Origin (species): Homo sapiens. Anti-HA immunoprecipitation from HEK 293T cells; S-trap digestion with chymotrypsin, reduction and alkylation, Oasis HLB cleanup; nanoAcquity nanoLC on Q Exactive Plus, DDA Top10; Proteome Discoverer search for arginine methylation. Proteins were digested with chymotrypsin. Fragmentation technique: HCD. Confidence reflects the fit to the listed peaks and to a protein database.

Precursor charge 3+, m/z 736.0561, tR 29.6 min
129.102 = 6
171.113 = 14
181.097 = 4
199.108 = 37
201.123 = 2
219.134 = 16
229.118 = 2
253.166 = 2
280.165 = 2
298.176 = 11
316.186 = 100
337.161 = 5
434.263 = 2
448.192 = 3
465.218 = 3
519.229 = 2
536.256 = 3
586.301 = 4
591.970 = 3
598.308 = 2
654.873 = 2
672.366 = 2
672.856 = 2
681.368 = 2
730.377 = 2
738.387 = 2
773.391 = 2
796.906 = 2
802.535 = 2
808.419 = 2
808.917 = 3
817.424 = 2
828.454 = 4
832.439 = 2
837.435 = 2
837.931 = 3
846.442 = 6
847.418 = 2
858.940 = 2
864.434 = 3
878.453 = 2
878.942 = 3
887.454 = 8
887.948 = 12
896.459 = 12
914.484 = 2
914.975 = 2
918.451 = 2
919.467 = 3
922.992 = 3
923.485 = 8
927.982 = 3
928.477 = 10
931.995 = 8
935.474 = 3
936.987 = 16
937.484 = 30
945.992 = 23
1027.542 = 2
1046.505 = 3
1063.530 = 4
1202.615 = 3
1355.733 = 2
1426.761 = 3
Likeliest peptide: QAHQAKEAAQKAVNSATGVPTV
Reliability: secure
Modifications: none; Elemental formula: C93H156N30O32; Explained intensity: 77%; Bonds covered: 12 of 21; Protein match: Polyadenylate-binding protein 1 (PABPC1, P11940); Organism: Homo sapiens
Ion assignments: 316.186 is y3+; 199.108 is int. PT; 937.484 is b19-NH3++; 945.992 is b19++; 936.987 is b19-H2O++; 219.134 is y2+; 171.113 is int. AV; 896.459 is b18++; 887.948 is b18-NH3++; 298.176 is y3-H2O+; 887.454 is b18-H2O++; 337.161 is b3+; 1063.530 is b10+; 181.097 is int. PT-H2O; 808.917 is b16-NH3++; 536.256 is b5+; 864.434 is b8+; 465.218 is b4+; 1046.505 is b10-NH3+; 935.474 is b9+; 448.192 is b4-NH3+; 519.229 is b5-NH3+; 817.424 is b16++; 738.387 is b14++; 808.419 is b16-H2O++; 672.366 is b13-H2O++; 681.368 is b13++; 918.451 is b9-NH3+; 858.940 is b17-H2O++; 730.377 is p-NH3+++; 773.391 is b15-NH3++; 672.856 is b13-NH3++; 201.123 is y2-H2O+